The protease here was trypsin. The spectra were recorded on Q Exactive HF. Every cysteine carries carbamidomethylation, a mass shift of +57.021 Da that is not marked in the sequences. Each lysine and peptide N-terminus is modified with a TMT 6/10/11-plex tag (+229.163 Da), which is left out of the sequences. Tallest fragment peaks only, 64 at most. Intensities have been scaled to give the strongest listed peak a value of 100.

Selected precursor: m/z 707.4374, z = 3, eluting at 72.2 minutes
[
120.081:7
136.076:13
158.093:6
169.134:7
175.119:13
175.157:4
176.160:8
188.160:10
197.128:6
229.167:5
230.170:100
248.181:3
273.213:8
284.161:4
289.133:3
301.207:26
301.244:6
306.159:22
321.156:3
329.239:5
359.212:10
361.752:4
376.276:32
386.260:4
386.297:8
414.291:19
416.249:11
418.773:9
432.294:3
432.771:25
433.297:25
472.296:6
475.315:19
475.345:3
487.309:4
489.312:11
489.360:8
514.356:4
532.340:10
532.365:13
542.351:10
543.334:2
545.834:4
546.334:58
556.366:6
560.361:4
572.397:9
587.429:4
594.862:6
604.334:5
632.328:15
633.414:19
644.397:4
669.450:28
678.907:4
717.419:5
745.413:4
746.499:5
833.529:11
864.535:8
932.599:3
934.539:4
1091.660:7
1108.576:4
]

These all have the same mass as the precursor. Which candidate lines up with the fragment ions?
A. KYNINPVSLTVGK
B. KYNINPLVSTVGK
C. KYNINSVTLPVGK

(A)
Matched b and y ions: 15 for A, 12 for B and 9 for C.

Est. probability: 99%
Peak labels:
tag ion: 230.170
b5++: 546.334
y1: 376.276
y2: 433.297
b3++: 432.771
y4: 633.414
y3: 532.365
imm(Y): 136.076
b4++: 489.312
y6: 833.529
b3: 864.535
b5: 1091.660
b6++: 594.862
y5: 746.499
b7++: 644.397
b1: 587.429
b8-H2O++: 678.907
y3-H2O: 514.356
internal PVS: 284.161
y7: 932.599